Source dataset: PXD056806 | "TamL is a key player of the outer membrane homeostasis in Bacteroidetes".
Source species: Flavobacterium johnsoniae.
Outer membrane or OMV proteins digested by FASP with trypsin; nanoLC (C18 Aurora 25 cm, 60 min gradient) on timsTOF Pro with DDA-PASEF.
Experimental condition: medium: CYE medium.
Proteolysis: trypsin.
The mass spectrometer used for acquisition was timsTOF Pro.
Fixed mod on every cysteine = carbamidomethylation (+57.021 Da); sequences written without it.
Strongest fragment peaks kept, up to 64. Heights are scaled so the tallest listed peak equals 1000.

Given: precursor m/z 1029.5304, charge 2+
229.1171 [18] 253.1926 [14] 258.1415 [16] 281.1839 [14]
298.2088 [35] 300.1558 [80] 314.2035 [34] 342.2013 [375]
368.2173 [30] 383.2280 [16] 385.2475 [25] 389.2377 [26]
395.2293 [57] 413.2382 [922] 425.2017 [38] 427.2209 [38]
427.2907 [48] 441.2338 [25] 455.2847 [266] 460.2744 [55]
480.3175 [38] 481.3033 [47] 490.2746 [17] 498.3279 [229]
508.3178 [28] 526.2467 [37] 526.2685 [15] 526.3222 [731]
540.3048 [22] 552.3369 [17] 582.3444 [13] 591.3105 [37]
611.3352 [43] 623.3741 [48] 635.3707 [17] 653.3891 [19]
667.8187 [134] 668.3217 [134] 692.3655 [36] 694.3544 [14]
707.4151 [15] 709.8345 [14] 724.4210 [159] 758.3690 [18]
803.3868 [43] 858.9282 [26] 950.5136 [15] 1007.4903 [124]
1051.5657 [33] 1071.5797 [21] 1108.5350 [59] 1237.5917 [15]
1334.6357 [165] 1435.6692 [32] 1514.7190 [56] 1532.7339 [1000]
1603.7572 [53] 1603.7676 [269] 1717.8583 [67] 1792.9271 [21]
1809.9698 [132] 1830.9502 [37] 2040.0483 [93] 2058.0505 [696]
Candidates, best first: {"IDILAPTPETPSMTMALEK": 0.99}
Mods: none; Precursor mass error: +1.8 ppm; Matched intensity: 84%; Cleavages seen: 12 of 18; Observed mass: 2057.046 Da; Residues whose order the peaks leave open: I1-D2, P8-E9, P11-M13, L17-K19
Peak assignments: 389.2377 = y(3), 460.2744 = y(4), 591.3105 = y(5), 692.3655 = y(6), 1007.4903 = y(9), 1108.5350 = y(10), 1334.6357 = y(12), 667.8187 = y(12)++, 1435.6692 = y(13), 1532.7339 = y(14), 1603.7676 = y(15), 858.9282 = y(16)++, 229.1171 = b(2), 342.2013 = b(3), 455.2847 = b(4), 526.3222 = b(5), 623.3741 = b(6), 724.4210 = b(7), 950.5136 = b(9), 1051.5657 = b(10), 258.1415 = y(2)-H2O, 709.8345 = y(13)-NH3++, 1514.7190 = y(14)-H2O, 508.3178 = b(5)-H2O, 314.2035 = a(3), 427.2907 = a(4), 498.3279 = a(5), 2058.0505 = parent, 383.2280 = int LAPT, 413.2382 = int DILA, 425.2017 = int PTPE, 526.2467 = int PTPET, 668.3217 = y(12)++ isotope